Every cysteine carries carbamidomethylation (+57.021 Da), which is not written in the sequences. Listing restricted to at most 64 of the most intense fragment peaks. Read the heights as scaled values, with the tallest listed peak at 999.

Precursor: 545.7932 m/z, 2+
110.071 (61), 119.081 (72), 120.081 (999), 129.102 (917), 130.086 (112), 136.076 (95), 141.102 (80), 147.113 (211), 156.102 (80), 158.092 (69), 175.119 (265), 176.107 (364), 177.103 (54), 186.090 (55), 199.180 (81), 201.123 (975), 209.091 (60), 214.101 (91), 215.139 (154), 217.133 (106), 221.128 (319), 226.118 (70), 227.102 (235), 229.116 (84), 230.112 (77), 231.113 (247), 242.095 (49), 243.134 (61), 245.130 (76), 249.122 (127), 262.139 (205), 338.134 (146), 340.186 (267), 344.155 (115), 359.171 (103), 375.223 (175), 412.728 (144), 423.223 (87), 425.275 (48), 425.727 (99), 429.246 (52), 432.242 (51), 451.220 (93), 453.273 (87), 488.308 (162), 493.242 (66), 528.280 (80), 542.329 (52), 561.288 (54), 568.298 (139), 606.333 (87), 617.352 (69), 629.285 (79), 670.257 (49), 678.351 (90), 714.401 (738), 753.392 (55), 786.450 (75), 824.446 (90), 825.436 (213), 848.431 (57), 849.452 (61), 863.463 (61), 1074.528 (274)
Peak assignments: 147.113 (y1) | 262.139 (y2) | 375.223 (y3) | 488.308 (y4) | 617.352 (y5) | 714.401 (y6) | 249.122 (b2) | 129.102 (y1-H2O) | 130.086 (y1-NH3) | 824.446 (y7-H2O) | 825.436 (y7-NH3) | 412.728 (y7-H2O++) | 231.113 (b2-H2O) | 359.171 (b3-H2O) | 221.128 (a2) | 340.186 (internal-PEL) | 453.273 (internal-PELL) | 568.298 (internal-PELLD) | 120.081 (imm(F))
What it could be:
1. FTQPELLDK (firm)
Modified residues: none; Mass error: +1.1 ppm; Intensity explained: 51%; Stretches of unproven order: F1-T2

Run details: enzyme=trypsin. Spectra from Q Exactive, fragmentation method HCD.